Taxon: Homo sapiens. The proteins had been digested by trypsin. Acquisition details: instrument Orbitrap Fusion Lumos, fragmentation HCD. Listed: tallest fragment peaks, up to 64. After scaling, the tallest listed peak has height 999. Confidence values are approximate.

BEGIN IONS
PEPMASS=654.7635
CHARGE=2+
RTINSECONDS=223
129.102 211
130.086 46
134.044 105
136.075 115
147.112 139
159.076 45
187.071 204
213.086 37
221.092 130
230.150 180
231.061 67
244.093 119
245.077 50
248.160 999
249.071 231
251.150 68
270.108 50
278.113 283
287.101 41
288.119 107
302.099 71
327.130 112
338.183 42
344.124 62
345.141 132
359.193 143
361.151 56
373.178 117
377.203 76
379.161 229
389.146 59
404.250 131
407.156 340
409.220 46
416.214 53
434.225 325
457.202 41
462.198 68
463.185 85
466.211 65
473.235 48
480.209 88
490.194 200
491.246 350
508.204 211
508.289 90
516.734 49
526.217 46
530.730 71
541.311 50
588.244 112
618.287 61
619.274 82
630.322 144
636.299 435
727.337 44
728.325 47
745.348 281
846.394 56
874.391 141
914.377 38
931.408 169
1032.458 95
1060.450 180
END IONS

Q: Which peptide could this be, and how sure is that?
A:
1) KRETDDEGEDD, probability 99%

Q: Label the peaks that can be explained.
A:
m/z 134.04: y1
m/z 231.06: y2-H2O
m/z 249.07: y2
m/z 302.10: DEG internal
m/z 373.18: b6++
m/z 457.20: b8-H2O++
m/z 466.21: b8++
m/z 530.73: b9++
m/z 588.24: b10++
m/z 630.32: b5
m/z 727.34: b6-H2O
m/z 728.33: b6-NH3
m/z 745.35: b6
m/z 846.39: a7
m/z 874.39: b7
m/z 914.38: b8-NH3
m/z 931.41: b8
m/z 1032.46: a9
m/z 1060.45: b9

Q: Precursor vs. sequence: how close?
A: The m/z should be 654.7629 in theory, so the error is +0.9 ppm.

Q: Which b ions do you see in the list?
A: b5, b6, b7, b8, b9 and b10.

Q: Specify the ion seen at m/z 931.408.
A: You are looking at b8 at m/z 931.408, which corresponds to the first 8 residues (KRETDDEG), charge 1+.